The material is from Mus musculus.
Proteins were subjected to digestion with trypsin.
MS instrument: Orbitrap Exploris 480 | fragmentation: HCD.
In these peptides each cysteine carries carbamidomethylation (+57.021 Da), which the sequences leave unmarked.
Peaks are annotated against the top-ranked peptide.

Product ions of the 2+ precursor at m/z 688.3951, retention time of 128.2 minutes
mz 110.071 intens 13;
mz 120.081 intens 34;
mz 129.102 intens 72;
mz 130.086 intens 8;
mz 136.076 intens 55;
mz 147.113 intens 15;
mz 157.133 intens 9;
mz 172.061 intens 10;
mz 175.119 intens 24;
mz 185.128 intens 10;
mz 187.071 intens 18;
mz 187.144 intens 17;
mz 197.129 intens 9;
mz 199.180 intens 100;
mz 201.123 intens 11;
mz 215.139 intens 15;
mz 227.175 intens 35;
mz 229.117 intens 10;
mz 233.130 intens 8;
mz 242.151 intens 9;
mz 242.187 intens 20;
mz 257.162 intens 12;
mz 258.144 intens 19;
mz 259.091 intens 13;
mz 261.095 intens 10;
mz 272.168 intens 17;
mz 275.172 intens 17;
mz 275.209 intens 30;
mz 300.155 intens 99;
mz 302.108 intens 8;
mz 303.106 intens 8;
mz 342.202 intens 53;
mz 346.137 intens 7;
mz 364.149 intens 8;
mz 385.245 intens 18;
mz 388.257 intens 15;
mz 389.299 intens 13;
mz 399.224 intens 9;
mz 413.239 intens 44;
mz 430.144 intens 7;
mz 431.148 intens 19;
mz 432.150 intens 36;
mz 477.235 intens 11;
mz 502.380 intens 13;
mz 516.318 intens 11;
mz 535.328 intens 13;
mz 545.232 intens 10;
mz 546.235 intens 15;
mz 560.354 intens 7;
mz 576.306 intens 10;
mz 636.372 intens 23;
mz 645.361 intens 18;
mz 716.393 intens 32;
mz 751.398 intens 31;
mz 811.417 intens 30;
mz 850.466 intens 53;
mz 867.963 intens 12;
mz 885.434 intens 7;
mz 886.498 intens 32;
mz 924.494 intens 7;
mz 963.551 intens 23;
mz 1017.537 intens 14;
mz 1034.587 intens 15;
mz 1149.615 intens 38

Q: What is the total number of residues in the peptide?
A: 12 residues in total.

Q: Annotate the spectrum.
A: y1 +K = 147.11, y2 +Q = 275.17, y3 +L = 388.26, y4 +F = 535.33, y5 +T = 636.37, y6 +D = 751.40, y7 +V = 850.47, y8 +I = 963.55, y9 +A = 1034.59, y10 +D = 1149.62, b2 +LL = 227.18, b3 +D = 342.20, b4 +A = 413.24, y1-H2O = 129.10, y1-NH3 = 130.09, y2-H2O = 257.16, y2-NH3 = 258.14, a2 = 199.18, a4 = 385.25, int LDA = 300.16, int DTF-H2O = 346.14, int DTF = 364.15, int DAIV = 399.22, int DTFL = 477.24, Imm-F = 120.08

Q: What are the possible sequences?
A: LLDAIVDTFLQK (prob. 99%)
Likely interfering peptide: TKYSLEYYMGLAEELVR [z=3] - y1 = 175.12, y5 = 645.36, y6 = 716.39, b7 = 885.43, y8 = 886.50, y9 = 1017.54